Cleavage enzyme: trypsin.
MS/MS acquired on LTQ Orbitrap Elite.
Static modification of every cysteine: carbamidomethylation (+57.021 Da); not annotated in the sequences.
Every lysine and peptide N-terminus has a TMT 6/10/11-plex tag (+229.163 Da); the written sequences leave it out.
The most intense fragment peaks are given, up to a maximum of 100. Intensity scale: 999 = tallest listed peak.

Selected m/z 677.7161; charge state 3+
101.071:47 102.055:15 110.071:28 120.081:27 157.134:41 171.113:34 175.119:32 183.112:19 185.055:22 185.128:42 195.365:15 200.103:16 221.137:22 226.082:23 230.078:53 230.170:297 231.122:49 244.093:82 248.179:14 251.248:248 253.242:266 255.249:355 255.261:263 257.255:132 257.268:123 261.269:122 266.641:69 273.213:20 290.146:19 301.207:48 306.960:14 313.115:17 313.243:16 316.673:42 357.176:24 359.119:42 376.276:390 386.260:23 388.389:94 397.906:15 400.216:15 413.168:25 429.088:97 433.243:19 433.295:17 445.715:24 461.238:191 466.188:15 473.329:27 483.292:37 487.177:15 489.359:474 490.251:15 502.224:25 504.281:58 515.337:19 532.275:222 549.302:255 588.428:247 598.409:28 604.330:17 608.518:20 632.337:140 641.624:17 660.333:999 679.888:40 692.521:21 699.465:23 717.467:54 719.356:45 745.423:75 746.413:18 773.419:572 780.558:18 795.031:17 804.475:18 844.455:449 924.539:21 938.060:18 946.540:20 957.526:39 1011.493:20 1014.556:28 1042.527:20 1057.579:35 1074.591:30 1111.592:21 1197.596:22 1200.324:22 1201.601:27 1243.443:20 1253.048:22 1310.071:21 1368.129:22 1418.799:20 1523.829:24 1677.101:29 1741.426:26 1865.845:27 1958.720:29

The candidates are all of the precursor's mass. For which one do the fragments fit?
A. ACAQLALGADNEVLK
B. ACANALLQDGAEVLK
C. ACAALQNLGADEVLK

Answer A: ACAQLALGADNEVLK.

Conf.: confident
Ion assignments: 101.071 imm. Q, 102.055 imm. E, 157.134 int. LA-28, 171.113 int. LG, 185.128 int. LA, 200.103 int. AQ, 226.082 int. NE-18, 230.078 int. DN, 230.170 tag ion, 244.093 int. NE, 273.213 a1, 301.207 b1, 357.176 int. LGAD, 359.119 int. DNE, 376.276 y1, 433.243 a2, 461.238 b2, 489.359 y2, 504.281 a3, 532.275 b3, 588.428 y3, 632.337 a4, 660.333 b4, 699.465 y4-18, 717.467 y4, 745.423 a5, 773.419 b5, 844.455 b6, 946.540 y6, 1014.556 b8, 1057.579 y8-17, 1074.591 y8